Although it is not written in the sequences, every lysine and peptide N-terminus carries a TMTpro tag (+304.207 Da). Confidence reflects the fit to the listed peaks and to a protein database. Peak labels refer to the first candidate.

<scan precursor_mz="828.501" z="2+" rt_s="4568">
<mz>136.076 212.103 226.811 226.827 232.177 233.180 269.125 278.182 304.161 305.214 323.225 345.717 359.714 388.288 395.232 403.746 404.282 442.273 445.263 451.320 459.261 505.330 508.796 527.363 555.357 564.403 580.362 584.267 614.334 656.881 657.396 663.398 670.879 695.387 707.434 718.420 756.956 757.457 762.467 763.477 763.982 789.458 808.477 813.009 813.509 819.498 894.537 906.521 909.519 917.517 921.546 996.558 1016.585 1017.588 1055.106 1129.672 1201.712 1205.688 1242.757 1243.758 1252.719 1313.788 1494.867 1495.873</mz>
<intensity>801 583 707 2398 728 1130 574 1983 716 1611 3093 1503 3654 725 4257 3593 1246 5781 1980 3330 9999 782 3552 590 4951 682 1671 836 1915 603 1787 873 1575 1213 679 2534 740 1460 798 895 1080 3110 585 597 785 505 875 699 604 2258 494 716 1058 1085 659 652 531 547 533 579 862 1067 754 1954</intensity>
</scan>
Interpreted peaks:
  305.214 tag ion
  404.282 b1
  451.320 y1
  505.330 b2
  564.403 y2
  663.398 b4
  762.467 b5
  894.537 y5
  906.521 b7
  1205.688 b9
  1252.719 y9
Possible sequences:
1. VTASVGSWIK	0.90
Chemical formula: C64[13C]14H128N14[15N]4O20; Cleavages seen: 7 of 9; Precursor neutral mass: 1654.987 Da; Stretches of unproven order: A3-S4, G6-S7

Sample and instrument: The proteins had been digested by trypsin. The instrument was Orbitrap Fusion Lumos.